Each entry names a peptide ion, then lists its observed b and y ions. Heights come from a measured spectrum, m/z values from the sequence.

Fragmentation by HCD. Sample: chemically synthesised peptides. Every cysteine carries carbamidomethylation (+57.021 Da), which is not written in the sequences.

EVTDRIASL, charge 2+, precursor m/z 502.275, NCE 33
775.431	9999 y7
219.134	3869 y2
132.102	2761 y1
674.383	1694 y6
559.356	1081 y5
785.415	1058 b7
229.118	939 b2
601.294	653 b5
872.447	519 b8
874.499	351 y8
714.378	339 b6
290.171	166 y3
388.219	52 y7^2
330.166	25 b3
301.151	25 b5^2
403.255	24 y4
357.693	18 b6^2

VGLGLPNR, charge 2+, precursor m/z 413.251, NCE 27
556.320	9999 y5
386.215	7553 y3
726.426	7348 y7
669.404	2317 y6
499.299	1352 y4
157.097	1282 b2
327.203	743 b4
335.206	594 y6^2
175.119	476 y1
270.181	464 b3
250.153	260 y4^2
440.287	187 b5
289.162	113 y2
363.716	43 y7^2

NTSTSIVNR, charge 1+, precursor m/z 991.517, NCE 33
175.119	9999 y1
216.098	3733 b2
388.230	2112 y3
588.346	1948 y5
491.210	1921 b5
289.162	1727 y2
776.426	1329 y7
604.294	1216 b6
501.314	1189 y4
689.394	1123 y6
703.362	1061 b7
404.178	759 b4
303.130	713 b3

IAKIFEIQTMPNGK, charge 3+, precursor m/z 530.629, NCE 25
647.318	9999 y6
415.230	7817 y4
702.419	6557 b6
546.270	3047 y5
775.377	2925 y7
147.113	2768 y1
738.898	2178 y13^2
815.503	2059 b7
185.128	1787 b2
888.461	1712 y8
722.387	1544 b13^2
703.379	1451 y12^2
408.255	1225 b7^2
388.192	1167 y7^2
444.734	1086 y8^2
351.713	1052 b6^2
472.284	783 b8^2
318.177	706 y3
1044.609	648 b9
426.307	606 b4
1164.572	547 y10
204.134	512 y2
636.855	472 b11^2

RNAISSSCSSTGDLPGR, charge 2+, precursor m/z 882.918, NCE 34
442.277	9999 y4
1323.559	9857 b13
175.119	1586 y1
329.193	1527 y3
1436.643	1144 b14
1310.564	969 y13
1608.728	959 y16
1223.532	833 y12
1136.500	620 y11
802.405	548 y8
1050.463	518 b10
1494.685	511 y15

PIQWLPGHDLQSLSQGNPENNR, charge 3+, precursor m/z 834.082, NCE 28
629.300	9999 y5
339.203	9032 b3
931.941	8583 y17^2
800.365	7040 y7
1015.455	6728 y9
211.144	4328 b2
638.366	4267 b5
525.282	4089 b4
928.423	2998 y8
686.854	2629 b12^2
643.338	2101 b11^2
1215.571	2064 y11
743.343	2003 y6
315.154	1999 y5^2
988.483	1960 y18^2
522.767	1782 b9^2
1081.522	1706 y19^2
403.205	1665 y3
1128.539	1549 y10
1145.552	1438 y20^2
936.474	994 b17^2
508.231	976 y9^2
786.912	898 b14^2
579.309	888 b10^2
1343.630	734 y12
289.162	684 y2
854.904	669 y15^2
175.119	638 y1
879.452	583 b16^2
1285.669	567 b11
464.715	524 y8^2
1157.610	519 b10
883.414	507 y16^2
532.247	480 y4
1456.714	471 y13
850.941	464 b15^2
1485.785	435 b13
1202.094	434 y21^2
1372.701	426 b12
372.175	343 y6^2
1571.741	341 y14
564.773	307 y10^2
1044.526	284 b9
792.440	262 b7
608.289	163 y11^2
465.253	149 b8^2
1862.874	138 y17
728.861	135 y13^2
1871.940	108 b17

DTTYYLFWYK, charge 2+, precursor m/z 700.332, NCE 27
919.471	9999 y6
1082.535	5556 y7
756.408	4172 y5
643.324	4094 y4
1183.582	3369 y8
310.176	2401 y2
496.255	2174 y3
217.082	2132 b2
147.113	1661 y1
318.130	951 b3
592.295	683 y8^2

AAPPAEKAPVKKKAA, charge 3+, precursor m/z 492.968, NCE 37
143.081	9999 b2
619.385	6240 y12^2
812.535	3808 y8
667.911	2727 y13^2
741.498	2452 y7
417.282	1752 y4
408.224	1594 b5
289.187	1588 y3
240.134	1556 b3
545.377	1258 y5
470.819	1064 y9^2
940.630	1037 y9
406.771	996 y8^2
535.340	886 y10^2
161.092	769 y2

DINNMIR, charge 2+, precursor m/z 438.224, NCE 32
647.329	9999 y5
175.119	2907 y1
533.286	2070 y4
288.203	1148 y2
419.243	1097 y3
229.118	945 b2
343.161	190 b3

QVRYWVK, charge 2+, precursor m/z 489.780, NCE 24
832.446	9999 b6
147.113	8861 y1
733.378	5297 b5
246.181	2241 y2
367.193	1555 b5^2
416.727	1189 b6^2
751.425	908 y5
547.299	590 b4
595.324	456 y4
432.261	436 y3
384.235	368 b3
228.134	276 b2
425.750	242 y6^2
376.216	91 y5^2

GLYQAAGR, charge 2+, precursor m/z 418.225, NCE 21
333.172	9999 y6^2
374.215	8774 y4
665.337	8095 y6
502.273	7778 y5
303.178	2622 y3
171.113	2263 b2
334.176	1517 b3
232.140	1030 y2
462.235	395 b4
533.272	388 b5
251.640	327 y5^2
389.714	290 y7^2
175.119	184 y1
604.309	160 b6

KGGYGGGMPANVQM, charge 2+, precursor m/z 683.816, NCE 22
1089.515	9999 b12
545.261	9228 b12^2
708.313	8549 b8
278.117	7382 y2
990.446	5395 b11
495.727	4855 b11^2
609.290	4345 b13^2
659.318	4101 y6
876.403	2023 b10
377.185	1246 y3
150.058	617 y1
1217.573	561 b13
491.228	529 y4
438.705	382 b10^2
961.423	338 y10
577.273	315 b7
406.208	267 b4
186.124	238 b2
805.366	202 b9
463.230	198 b5
403.187	169 b9^2
520.251	143 b6
790.359	113 y7
562.265	56 y5
243.145	44 b3

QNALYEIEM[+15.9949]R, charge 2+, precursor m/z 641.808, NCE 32
856.387	9999 y6
693.324	6664 y5
314.146	5087 b3
243.109	4172 b2
564.281	3672 y4
969.471	2844 y7
451.197	2546 y3
1040.508	2413 y8
322.154	2134 y2
175.119	1164 y1
427.230	900 b4
1154.551	534 y9
428.697	333 y6^2
590.293	143 b5
485.239	115 y7^2
719.336	85 b6
347.165	79 y5^2

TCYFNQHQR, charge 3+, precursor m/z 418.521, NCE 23
496.738	9999 y7^2
576.754	3991 y8^2
415.207	2895 y6^2
262.086	1909 b2
341.673	875 y5^2
682.338	755 y5
440.236	611 y3
303.178	595 y2
175.119	352 y1
829.406	287 y6